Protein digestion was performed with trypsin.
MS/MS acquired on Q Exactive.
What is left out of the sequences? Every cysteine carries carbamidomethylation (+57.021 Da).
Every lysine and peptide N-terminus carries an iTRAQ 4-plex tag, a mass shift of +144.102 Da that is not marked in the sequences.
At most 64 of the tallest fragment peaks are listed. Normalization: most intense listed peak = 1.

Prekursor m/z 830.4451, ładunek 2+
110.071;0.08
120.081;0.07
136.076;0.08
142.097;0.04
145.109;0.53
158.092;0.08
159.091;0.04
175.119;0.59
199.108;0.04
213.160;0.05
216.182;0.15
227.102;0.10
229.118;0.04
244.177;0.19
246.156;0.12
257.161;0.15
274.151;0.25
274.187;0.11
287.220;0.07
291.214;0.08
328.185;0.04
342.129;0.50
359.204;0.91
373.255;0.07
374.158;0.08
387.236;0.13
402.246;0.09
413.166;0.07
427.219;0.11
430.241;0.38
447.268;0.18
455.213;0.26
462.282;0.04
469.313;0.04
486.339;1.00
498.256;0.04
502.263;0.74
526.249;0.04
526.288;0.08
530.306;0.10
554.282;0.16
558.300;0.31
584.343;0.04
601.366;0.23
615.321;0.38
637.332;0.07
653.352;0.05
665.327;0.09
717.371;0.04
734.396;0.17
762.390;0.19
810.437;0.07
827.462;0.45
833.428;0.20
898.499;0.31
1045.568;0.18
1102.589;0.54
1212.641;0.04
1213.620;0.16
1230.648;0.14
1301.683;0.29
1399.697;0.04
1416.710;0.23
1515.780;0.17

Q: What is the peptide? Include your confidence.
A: VDAQGFAPEDLVVR (confidence 0.99)

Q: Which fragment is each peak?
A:
  120.081 imm(F)
  145.109 tag ion
  158.092 y1-NH3
  175.119 y1
  199.108 internal PE-CO
  213.160 internal LV
  216.182 a1
  227.102 internal PE
  229.118 internal DL
  244.177 b1
  257.161 y2-NH3
  274.187 y2
  328.185 internal DLV
  342.129 internal PED
  359.204 b2
  373.255 y3
  402.246 a3
  413.166 internal APED
  430.241 b3
  455.213 internal PEDL
  469.313 y4-NH3
  486.339 y4
  530.306 a4
  554.282 internal PEDLV
  558.300 b4
  584.343 y5-NH3
  601.366 y5
  615.321 b5
  653.352 internal PEDLVV
  734.396 a6
  762.390 b6
  810.437 y7-NH3
  827.462 y7
  833.428 b7
  898.499 y8
  1045.568 y9
  1102.589 y10
  1212.641 y11-H2O
  1213.620 y11-NH3
  1230.648 y11
  1301.683 y12
  1416.710 y13

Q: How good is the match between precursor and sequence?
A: The expected m/z is 830.4448, making the error +0.4 ppm.

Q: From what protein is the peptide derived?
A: Heat shock protein beta-9 (Hspb9, Q9DAM3), residues 61 to 74.